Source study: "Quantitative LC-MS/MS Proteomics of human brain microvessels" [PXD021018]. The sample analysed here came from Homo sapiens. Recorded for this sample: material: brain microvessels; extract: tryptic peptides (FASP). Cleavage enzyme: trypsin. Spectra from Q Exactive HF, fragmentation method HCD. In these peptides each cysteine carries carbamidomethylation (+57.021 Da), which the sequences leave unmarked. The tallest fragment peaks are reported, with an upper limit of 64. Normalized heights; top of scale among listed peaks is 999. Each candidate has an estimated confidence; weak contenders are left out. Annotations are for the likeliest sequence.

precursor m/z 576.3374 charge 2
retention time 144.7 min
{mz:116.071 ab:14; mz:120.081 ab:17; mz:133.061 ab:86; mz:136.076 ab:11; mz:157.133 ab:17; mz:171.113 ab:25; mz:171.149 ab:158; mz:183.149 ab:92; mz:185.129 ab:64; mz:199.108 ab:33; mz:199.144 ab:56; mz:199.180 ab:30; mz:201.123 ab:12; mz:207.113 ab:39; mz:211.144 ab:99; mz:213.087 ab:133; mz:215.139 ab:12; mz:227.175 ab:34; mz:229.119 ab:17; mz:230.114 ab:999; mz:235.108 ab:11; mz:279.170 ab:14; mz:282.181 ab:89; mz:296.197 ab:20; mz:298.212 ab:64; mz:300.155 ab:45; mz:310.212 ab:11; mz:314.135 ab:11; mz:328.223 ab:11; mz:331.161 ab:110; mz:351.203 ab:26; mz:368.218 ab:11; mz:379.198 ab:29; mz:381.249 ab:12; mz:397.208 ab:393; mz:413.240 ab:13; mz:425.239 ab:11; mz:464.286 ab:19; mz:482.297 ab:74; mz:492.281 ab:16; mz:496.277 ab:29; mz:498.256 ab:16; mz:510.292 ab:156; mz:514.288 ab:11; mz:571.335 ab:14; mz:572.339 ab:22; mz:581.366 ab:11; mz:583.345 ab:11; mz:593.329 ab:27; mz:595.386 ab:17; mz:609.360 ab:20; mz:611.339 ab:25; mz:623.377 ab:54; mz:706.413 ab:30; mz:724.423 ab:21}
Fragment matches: y(1) 133.061; int LA-CO 157.133; int TP-CO 171.113; a(2) 171.149; int PL-CO 183.149; int LA 185.129; int TP 199.108; b(2) 199.144; int II-CO 199.180; int DI-CO 201.123; int PL 211.144; y(2)-NH3 213.087; int IT 215.139; int II 227.175; int DI 229.119; y(2) 230.114; int PLA 282.181; b(3) 296.197; int LAD 300.155; int VPL 310.212; y(3)-NH3 314.135; int IIT 328.223; y(3) 331.161; int VPLA 381.249; int PLAD 397.208; int LADI 413.240; int PLADI 510.292; int PLADII 623.377
Likeliest peptide: VVPLADIITPN, almost certain
Elemental formula: C53H90N12O16 | Calculated monoisotopic mass: 1150.6598 Da | Bonds covered: 5 of 10 | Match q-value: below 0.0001 | Source protein: Pyridoxal kinase (PDXK, O00764) | Residues: 140-150 | Organism: Homo sapiens | Measured neutral mass: 1150.660 Da | Residues whose order the peaks leave open: L4-I8